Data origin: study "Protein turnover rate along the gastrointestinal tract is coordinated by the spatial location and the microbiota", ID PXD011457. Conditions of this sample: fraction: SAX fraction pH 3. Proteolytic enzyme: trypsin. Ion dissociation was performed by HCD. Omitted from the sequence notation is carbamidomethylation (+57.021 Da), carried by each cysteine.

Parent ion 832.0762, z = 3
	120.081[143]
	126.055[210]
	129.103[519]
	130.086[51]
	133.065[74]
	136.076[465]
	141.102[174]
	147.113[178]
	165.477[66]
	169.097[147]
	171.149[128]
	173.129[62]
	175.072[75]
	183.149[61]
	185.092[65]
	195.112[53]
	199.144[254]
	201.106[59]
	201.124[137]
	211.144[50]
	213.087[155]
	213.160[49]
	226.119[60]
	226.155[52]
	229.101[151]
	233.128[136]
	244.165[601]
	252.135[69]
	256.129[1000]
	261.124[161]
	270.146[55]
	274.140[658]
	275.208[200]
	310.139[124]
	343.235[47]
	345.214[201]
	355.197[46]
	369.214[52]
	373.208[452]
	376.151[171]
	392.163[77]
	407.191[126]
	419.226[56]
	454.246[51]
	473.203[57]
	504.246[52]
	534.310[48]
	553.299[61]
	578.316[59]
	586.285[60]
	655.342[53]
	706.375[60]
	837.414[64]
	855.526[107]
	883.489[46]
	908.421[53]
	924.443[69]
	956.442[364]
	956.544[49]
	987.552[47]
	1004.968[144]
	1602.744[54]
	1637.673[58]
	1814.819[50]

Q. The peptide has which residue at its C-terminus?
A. Lysine, symbol K.

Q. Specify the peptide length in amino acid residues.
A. Residues: 23.

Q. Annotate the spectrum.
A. 147.11 y1 | 275.21 y2 | 578.32 y5 | 706.38 y7 | 837.41 y8 | 924.44 y9 | 1602.74 y14 | 1814.82 y16 | 956.44 y17^2+ | 1004.97 y18^2+ | 175.07 b2 | 274.14 b3 | 373.21 b4 | 129.10 y1-H2O | 130.09 y1-NH3 | 256.13 b3-H2O | 355.20 b4-H2O | 345.21 a4 | 171.15 VV-CO internal | 173.13 LS-CO internal | 183.15 IP-CO internal | 185.09 PD-CO internal | 195.11 PP internal | 199.14 VV internal | 201.12 LS internal | 211.14 IP internal | 213.09 PD internal | 213.16 VI internal | 310.14 PPD internal | 376.15 PDY internal | 407.19 PPPD internal | 473.20 PPDY internal | 586.29 PPDYL internal | 136.08 immonium Y

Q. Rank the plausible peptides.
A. SSVVIPPPDYLECLSMGATSDKK - 0.99

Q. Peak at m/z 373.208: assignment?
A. mz=373.208; ion=b4; description=the first 4 residues (SSVV), charge 1+

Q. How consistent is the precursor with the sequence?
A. The expected m/z is 832.0783, making the error -2.5 ppm.